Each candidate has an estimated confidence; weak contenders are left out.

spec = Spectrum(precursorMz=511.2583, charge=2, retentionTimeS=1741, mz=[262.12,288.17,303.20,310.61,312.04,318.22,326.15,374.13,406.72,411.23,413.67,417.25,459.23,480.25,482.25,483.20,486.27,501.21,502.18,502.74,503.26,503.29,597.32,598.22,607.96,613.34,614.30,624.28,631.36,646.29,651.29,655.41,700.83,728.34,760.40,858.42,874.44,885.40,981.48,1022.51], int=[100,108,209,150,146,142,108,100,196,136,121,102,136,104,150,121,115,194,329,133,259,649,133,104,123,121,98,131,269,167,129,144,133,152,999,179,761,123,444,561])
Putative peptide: FNEQWGIK
How sure: near certain
Competing matches: none found
Modified residues: none
Elemental formula: C48H68N12O13
Measured neutral mass: 1020.502 Da
Stretches of unproven order: W5-K8
Identified fragments:
ion	m/z
b2	262.12
b3-NH3	374.13
y4-NH3	486.27
b4-H2O	501.21
b4-NH3	502.18
precursor-NH3^2+	502.74
y4	503.29
y5	631.36
y6	760.40
y7	874.44

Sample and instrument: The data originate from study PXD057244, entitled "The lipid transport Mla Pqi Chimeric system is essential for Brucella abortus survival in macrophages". The material is from Brucella abortus. Experimental condition: material: cell lysate; extract: Strep-tag affinity pull-down of MpcA (MagStrep XT beads). Proteins were proteolysed with trypsin. The mass spectrometer was timsTOF Pro.